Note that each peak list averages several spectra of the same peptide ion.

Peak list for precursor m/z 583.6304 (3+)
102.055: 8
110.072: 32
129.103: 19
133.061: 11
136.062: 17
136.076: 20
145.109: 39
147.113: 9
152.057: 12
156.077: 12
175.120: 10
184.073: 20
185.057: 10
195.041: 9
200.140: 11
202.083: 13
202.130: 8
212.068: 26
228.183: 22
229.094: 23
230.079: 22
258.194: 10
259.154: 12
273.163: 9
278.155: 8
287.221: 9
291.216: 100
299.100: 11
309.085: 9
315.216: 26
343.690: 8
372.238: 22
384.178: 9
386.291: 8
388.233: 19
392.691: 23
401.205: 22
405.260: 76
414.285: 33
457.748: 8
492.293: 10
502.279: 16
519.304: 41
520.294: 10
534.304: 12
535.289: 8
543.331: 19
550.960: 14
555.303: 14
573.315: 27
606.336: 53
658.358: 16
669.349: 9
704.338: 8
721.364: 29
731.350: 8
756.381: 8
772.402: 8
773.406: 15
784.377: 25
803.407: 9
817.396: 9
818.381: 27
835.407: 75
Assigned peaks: 291.216 [y1]; 405.260 [y2]; 519.304 [y3]; 606.336 [y4]; 721.364 [y5]; 835.407 [y6]; 258.194 [b1]; 372.238 [b2]; 573.315 [b4]; 388.233 [y2-NH3]; 502.279 [y3-NH3]; 704.338 [y5-NH3]; 817.396 [y6-H2O]; 818.381 [y6-NH3]; 555.303 [b4-H2O]; 669.349 [b5-H2O]; 784.377 [b6-NH3]; 184.073 [NS-H2O internal]; 202.083 [NS internal]; 229.094 [NN internal]; 230.079 [ND internal]; 145.109 [cleaved tag]
Best hit: (itraq4)-INNSNNINDSNNK(itraq4) (firm)
Mods: an iTRAQ 4-plex tag on the N-terminus and an iTRAQ 4-plex tag on K13
Theoretical neutral mass: 1747.8693 Da
Cleavages seen: 9 of 12
Order not shown by the fragments: N3-S4, N5-I7

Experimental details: The sample under study is from Plasmodium falciparum. Fragmentation was done with HCD.